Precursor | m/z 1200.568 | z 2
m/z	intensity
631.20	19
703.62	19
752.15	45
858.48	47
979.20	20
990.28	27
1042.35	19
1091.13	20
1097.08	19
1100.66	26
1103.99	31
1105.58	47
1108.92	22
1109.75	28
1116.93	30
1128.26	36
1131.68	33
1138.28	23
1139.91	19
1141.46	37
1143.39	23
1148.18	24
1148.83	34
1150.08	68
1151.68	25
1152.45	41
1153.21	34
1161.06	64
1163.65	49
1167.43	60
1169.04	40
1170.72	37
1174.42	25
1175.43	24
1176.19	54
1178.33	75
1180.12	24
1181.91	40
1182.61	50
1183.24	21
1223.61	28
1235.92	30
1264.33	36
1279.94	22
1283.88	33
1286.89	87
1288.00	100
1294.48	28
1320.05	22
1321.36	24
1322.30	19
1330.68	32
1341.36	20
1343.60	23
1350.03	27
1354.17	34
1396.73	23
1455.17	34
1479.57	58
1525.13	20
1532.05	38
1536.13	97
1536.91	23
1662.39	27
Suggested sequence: KDAGWYTVSAVNEAGVTTC[Carbamidomethyl]NTR (high, 90%)
Formula: C101H158N30O36S
Theoretical neutral mass: 2399.1176 Da
Backbone bonds with an ion: 5 of 21
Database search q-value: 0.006
Observed mass: 2399.121 Da
Peaks accounted for:
- 752.15: y6
- 979.20: y9
- 990.28: b9-H2O
- 1178.33: b11
- 1321.36: y12
- 1322.30: y12 M+1
- 1479.57: y14

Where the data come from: Enzyme: trypsin. Ion dissociation was performed by CID. MS2 resolution: low (0.5 m/z tolerance).